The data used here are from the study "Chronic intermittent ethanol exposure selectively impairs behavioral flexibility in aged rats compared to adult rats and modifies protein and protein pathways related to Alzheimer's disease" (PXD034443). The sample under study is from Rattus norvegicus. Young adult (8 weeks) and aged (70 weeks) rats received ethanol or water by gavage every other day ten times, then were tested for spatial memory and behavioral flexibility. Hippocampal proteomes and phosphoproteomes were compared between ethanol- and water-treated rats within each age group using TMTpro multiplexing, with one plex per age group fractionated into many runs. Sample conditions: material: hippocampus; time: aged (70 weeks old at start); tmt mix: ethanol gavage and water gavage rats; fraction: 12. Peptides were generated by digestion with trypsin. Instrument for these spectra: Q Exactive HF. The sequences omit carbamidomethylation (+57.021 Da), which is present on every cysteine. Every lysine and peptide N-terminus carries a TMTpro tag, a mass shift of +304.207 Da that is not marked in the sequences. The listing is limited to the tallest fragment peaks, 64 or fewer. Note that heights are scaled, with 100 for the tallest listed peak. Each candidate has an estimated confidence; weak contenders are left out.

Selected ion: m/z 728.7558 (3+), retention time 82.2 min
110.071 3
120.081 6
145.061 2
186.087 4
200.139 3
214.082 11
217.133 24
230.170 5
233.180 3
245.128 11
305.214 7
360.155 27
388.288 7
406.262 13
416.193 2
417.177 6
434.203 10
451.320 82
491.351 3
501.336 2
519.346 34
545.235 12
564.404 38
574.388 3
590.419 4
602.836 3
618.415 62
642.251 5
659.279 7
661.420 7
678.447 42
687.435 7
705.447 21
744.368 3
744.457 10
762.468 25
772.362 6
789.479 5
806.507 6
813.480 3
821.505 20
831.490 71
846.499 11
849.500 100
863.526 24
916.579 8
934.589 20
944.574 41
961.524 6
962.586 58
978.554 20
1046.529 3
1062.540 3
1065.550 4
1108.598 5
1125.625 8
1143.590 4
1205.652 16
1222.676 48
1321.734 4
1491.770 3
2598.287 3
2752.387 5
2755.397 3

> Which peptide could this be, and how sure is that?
{"TLVSGSLPFDGQNLK": "99%"}

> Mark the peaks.
F immonium = 120.08, int SG = 145.06, int GQ = 186.09, int PF-28 = 217.13, int PF = 245.13, whole tag = 305.21, int PFD = 360.16, b1 = 406.26, int PFDG = 417.18, y1 = 451.32, a2 = 491.35, b2-18 = 501.34, b2 = 519.35, int PFDGQ = 545.24, y2 = 564.40, a3 = 590.42, y8-18^2+ = 602.84, b3 = 618.42, int PFDGQN = 659.28, y3-17 = 661.42, y3 = 678.45, b4-18 = 687.44, b4 = 705.45, b5-18 = 744.46, b5 = 762.47, y4-17 = 789.48, y4 = 806.51, a6 = 821.51, b6-18 = 831.49, y5-17 = 846.50, b6 = 849.50, y5 = 863.53, a7 = 934.59, b7-18 = 944.57, y6-17 = 961.52, b7 = 962.59, y6 = 978.55, y7-17 = 1108.60, y7 = 1125.63, y8-17 = 1205.65, y8 = 1222.68, b10 = 1321.73

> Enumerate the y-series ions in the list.
y1, y2, y3, y4, y5, y6, y7 and y8.

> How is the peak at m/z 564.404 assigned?
The annotation at m/z 564.404 is y2, which stands for the last 2 residues (LK), charge 1+.

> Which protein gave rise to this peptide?
Serine/threonine-protein kinase MARK1 (Mark1, O08678), residues 249 to 263 (other genes whose proteins hold it: 2).